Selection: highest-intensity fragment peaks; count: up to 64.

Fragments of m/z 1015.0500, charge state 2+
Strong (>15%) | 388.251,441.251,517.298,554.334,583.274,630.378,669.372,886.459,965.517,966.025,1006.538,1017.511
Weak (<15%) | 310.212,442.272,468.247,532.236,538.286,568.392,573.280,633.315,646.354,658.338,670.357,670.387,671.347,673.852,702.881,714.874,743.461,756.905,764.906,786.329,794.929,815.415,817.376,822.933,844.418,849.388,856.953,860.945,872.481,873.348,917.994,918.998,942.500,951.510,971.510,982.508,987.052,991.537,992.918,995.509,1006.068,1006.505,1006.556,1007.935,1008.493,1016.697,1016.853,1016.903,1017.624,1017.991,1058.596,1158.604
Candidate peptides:
1. VPIMIDSSKWEIIEAGLK	0.99
Error: -5.5 ppm | Backbone bonds with an ion: 11 of 17 | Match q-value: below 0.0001
Peak assignments: y4+ = 388.251, y5+ = 517.298, y6+ = 630.378, y7+ = 743.461, y9+ = 1058.596, y14++ = 794.929, y17++ = 965.517, b3+ = 310.212, b4+ = 441.251, b5+ = 554.334, b6+ = 669.372, b9+ = 971.510, b13++ = 756.905, b15++ = 856.953, prec-NH3++ = 1006.538, y17++ isotope = 966.025

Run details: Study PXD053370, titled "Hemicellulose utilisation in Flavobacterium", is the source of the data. The material is from Flavobacterium sp. F52. Sample conditions: material: whole cells; medium: minimal A medium with glucose. Digestion was done with trypsin. The measurements were made on Orbitrap Fusion.